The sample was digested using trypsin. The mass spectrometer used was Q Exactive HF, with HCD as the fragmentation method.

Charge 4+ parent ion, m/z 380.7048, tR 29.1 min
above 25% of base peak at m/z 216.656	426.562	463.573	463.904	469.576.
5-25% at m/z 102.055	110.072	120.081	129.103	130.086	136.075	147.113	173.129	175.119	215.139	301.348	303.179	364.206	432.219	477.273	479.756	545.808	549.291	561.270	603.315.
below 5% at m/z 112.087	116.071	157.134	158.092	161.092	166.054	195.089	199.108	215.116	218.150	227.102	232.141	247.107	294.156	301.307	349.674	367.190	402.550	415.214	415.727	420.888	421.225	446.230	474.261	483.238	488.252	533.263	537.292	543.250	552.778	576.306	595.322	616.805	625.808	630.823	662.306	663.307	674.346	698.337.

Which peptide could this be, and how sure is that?
LEYRQRLEEAGR
Confidence: firm

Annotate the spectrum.
102.055 imm E
112.087 imm R-NH3
136.075 imm Y
158.092 y1-NH3+
175.119 y1+
215.116 y2-NH3+
215.139 a2+
232.141 y2+
303.179 y3+
415.727 y7++
426.562 y10+++
432.219 y4+
469.576 y11+++
479.756 y8++
543.250 y5-H2O+
549.291 y9-NH3++
630.823 y10-NH3++
674.346 y6+

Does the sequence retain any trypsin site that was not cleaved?
Yes; the enzyme missed 2, after R4 and R6.

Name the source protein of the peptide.
ADP-ribosylhydrolase ARH1 (Adprh, P54923), residues 336 to 347.

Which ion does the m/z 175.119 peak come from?
The identity of the m/z 175.119 peak is y1+: the last residue (R), charge 1+.

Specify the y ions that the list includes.
y1, y2, y3, y4, y6, y7, y8, y10 and y11.